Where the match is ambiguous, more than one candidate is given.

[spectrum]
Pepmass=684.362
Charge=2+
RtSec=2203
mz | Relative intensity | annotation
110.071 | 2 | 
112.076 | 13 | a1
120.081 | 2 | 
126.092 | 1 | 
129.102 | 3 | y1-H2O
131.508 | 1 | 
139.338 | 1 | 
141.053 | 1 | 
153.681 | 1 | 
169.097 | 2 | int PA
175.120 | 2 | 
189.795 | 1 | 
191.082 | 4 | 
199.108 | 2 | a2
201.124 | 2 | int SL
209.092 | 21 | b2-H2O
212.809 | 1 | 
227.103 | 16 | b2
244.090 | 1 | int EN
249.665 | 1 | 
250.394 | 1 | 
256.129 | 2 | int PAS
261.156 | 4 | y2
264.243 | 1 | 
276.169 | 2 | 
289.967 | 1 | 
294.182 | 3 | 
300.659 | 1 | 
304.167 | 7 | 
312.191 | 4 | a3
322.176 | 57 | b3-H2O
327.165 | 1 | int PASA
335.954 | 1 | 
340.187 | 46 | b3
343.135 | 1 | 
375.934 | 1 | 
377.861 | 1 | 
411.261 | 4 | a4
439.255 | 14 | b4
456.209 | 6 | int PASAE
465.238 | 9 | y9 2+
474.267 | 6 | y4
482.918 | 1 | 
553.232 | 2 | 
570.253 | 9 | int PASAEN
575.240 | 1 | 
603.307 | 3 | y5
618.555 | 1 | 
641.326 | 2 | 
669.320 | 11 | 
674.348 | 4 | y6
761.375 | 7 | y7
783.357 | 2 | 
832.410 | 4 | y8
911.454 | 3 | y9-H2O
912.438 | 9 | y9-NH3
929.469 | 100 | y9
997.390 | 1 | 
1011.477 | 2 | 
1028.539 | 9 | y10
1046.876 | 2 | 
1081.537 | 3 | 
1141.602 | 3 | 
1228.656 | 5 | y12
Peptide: (ac)-PSLVPASAENVNK, very strong, 99%
PTMs: acetylation on the N-terminus
Chemical formula: C59H98N16O21
Bonds covered: 10 of 12
Protein match: Inter-alpha-trypsin inhibitor heavy chain H4 (ITIH4, Q14624)
Neutral mass: 1366.709 Da

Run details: This sample is of Homo sapiens origin. Digestion: trypsin. The fragmentation method was HCD.